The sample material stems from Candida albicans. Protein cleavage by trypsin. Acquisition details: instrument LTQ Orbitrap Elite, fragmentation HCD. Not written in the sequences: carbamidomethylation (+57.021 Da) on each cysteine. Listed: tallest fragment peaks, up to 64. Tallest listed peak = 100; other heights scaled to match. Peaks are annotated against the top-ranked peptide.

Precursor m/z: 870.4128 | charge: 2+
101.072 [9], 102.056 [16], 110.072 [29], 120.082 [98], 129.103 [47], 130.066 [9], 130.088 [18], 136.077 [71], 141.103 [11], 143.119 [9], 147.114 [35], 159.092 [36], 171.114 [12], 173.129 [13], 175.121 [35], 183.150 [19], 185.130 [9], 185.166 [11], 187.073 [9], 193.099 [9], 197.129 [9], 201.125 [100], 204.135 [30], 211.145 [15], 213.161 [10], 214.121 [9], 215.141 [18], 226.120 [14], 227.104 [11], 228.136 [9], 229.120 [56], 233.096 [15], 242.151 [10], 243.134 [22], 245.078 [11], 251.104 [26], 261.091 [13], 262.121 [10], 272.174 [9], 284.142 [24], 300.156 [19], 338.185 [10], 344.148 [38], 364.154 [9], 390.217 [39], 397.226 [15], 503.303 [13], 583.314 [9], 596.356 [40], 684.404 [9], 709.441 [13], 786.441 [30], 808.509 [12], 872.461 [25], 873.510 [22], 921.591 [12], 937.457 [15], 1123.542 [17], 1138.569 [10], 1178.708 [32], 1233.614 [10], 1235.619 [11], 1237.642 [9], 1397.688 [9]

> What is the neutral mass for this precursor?
1738.811 Da, calculated as (m/z − 1.00728) × 2.

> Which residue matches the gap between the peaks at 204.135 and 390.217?
For a gap of 186.082, the match is tryptophan (W), with residue mass 186.079.

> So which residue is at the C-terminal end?
Lysine, K.

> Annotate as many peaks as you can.
| m/z | ion |
|---|---|
| 129.10 | y1-H2O |
| 130.09 | y1-NH3 |
| 136.08 | immonium Y |
| 147.11 | y1 |
| 159.09 | immonium W |
| 201.13 | a2 |
| 204.14 | y2 |
| 229.12 | b2 |
| 344.15 | b3 |
| 390.22 | y3 |
| 397.23 | internal PWI |
| 503.30 | y4 |
| 786.44 | y6 |
| 1233.61 | y10 |

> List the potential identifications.
DIDYSSSWPWIWGK, high

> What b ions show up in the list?
b2 and b3.

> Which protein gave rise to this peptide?
Uncharacterized protein (CAALFM_C404130WA, Q5A5V4), residues 142 to 155.

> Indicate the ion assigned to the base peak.
Identity of m/z 201.125: a2 - the first 2 residues (DI), charge 1+, minus CO.